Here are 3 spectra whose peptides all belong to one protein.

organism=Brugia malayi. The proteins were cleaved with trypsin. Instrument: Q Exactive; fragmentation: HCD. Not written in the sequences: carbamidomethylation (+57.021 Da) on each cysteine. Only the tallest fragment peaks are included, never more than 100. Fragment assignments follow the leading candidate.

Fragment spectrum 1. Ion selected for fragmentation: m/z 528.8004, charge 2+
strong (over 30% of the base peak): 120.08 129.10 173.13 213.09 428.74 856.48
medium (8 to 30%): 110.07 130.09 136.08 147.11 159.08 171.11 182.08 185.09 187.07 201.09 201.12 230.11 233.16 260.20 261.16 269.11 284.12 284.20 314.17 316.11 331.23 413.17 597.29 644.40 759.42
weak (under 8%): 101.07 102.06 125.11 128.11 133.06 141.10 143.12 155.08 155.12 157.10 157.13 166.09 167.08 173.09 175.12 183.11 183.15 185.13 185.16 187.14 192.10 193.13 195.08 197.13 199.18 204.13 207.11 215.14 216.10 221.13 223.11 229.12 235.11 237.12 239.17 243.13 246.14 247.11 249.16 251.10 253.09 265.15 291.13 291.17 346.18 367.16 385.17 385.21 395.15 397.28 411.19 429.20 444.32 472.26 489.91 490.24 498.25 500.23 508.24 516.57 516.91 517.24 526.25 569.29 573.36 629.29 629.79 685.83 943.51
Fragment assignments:
  147.11 y1
  260.20 y2
  331.23 y3
  444.32 y4
  573.36 y5
  644.40 y6
  759.42 y7
  856.48 y8
  428.74 y8^2
  943.51 y9
  472.26 y9^2
  201.12 b2
  129.10 y1-18
  130.09 y1-17
  183.11 b2-18
  173.13 a2
  284.12 internal PDA
  314.17 internal AEL
  316.11 internal DAE
  385.21 internal AELA
  413.17 internal PDAE
  429.20 internal DAEL
  526.25 internal PDAEL
  597.29 internal PDAELA
  102.06 Imm-E
Peptide call: LSPDAELALK
Match confidence: 99%

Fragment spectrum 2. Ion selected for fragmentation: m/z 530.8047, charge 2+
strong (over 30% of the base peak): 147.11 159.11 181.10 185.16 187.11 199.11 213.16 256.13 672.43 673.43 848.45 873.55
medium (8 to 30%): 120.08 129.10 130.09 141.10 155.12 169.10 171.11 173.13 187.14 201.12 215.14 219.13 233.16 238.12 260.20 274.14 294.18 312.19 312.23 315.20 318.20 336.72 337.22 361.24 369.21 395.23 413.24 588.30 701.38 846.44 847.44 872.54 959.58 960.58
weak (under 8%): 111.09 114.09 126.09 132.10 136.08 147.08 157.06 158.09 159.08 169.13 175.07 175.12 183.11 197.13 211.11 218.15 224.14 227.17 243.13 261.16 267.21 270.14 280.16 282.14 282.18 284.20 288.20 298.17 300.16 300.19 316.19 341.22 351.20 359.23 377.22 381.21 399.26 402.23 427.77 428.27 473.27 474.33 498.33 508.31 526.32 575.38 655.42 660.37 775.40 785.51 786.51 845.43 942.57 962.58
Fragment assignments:
  147.11 y1
  218.15 y2
  315.20 y3
  402.23 y4
  473.27 y5
  588.30 y6
  701.38 y7
  848.45 y8
  213.16 b2
  129.10 y1-18
  130.09 y1-17
  201.12 y2-17
  298.17 y3-17
  185.16 a2
  238.12 internal ASP-18
  256.13 internal ASP
  300.16 internal LDA
  120.08 Imm-F
Peptide call: VLFLDASPAK
Match confidence: 99%

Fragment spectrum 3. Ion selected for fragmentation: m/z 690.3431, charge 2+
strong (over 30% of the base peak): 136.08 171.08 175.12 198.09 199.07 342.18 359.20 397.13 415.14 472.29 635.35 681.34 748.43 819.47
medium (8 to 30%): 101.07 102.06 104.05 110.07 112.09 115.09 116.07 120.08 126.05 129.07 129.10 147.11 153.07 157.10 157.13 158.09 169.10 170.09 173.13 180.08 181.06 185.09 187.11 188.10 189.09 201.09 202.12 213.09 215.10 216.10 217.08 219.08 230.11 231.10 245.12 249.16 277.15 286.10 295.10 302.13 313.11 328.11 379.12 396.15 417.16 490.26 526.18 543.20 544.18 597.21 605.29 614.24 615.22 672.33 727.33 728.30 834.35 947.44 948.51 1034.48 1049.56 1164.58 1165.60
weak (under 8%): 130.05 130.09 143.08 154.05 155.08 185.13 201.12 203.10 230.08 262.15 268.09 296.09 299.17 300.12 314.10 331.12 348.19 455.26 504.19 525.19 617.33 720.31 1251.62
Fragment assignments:
  175.12 y1
  262.15 y2
  359.20 y3
  472.29 y4
  635.35 y5
  748.43 y6
  819.47 y7
  948.51 y8
  1049.56 y9
  1164.58 y10
  1251.62 y11
  216.10 b2
  331.12 b3
  158.09 y1-17
  245.12 y2-17
  342.18 y3-17
  455.26 y4-17
  198.09 b2-18
  199.07 b2-17
  313.11 b3-18
  314.10 b3-17
  415.14 b4-17
  543.20 b5-18
  544.18 b5-17
  614.24 b6-18
  615.22 b6-17
  727.33 b7-18
  728.30 b7-17
  101.07 a1
  188.10 a2
  681.34 precursor-18^2
  157.10 internal PS-28
  157.13 internal AI-28
  185.09 internal PS
  185.13 internal AI
  189.09 internal DT-28
  201.09 internal EA
  203.10 internal TE-28
  213.09 internal TE-18
  217.08 internal DT
  231.10 internal TE
  249.16 internal IY-28
  277.15 internal IY
  302.13 internal TEA
  348.19 internal AIY
  417.16 internal DTEA
  102.06 Imm-E
  112.09 Imm-R-17
  136.08 Imm-Y
Peptide call: QSDTEAIYLPSR
Match confidence: 99%
Likely interfering peptide: VDMSINDDVTDR [z=2] - b2 215.10, y4 490.26, y5 605.29, y6 720.31, y7 834.35, y8 947.44

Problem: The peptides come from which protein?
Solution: BMA-NPP-12 (bma-npp-12, A0A0H5S8B8).